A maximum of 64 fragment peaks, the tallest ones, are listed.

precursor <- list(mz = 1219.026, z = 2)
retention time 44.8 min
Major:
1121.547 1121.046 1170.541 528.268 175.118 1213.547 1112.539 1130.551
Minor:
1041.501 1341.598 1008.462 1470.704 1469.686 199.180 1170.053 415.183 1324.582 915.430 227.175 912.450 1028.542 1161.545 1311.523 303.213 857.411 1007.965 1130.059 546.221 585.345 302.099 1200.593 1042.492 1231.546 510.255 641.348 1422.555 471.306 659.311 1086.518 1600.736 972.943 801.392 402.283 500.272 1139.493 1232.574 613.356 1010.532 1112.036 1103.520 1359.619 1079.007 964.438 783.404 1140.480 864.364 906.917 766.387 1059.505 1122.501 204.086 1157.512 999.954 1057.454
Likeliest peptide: IIADDLMKQGDEES(ph)ENS(ph)VKR
Match probability: 99%
Modifications: phosphorylation on S14 and phosphorylation on S17
Explained intensity: 24%
Bond coverage: 8 of 19
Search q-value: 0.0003
Protein match: Adenylate cyclase type 9 (Adcy9, P51830)
Organism: Mus musculus
Neutral mass: 2436.037 Da
Peaks accounted for: 175.118 (y1+), 303.213 (y2+), 402.283 (y3+), 227.175 (b2+), 528.268 (b5+), 641.348 (b6+), 1028.542 (b9+), 1200.593 (b11+), 471.306 (y4-H3PO4+), 585.345 (y5-H3PO4+), 1311.523 (y11-H3PO4+), 510.255 (b5-H2O+), 1010.532 (b9-H2O+), 199.180 (a2+), 500.272 (a5+), 613.356 (a6+), 302.099 (internal ADD), 415.183 (internal IADD)

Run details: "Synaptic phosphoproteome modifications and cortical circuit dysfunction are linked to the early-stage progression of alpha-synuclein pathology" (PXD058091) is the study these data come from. The sample was prepared from Mus musculus. Recorded for this sample: strain: C57; material: sensorimotor cortex homogenate; treatment: alpha-synuclein preformed fibrils; time: 3 months post-injection; extract: phosphopeptide enrichment (PolyMAC). Proteolytic enzyme: trypsin. Data were collected with HCD fragmentation on Orbitrap Fusion Lumos.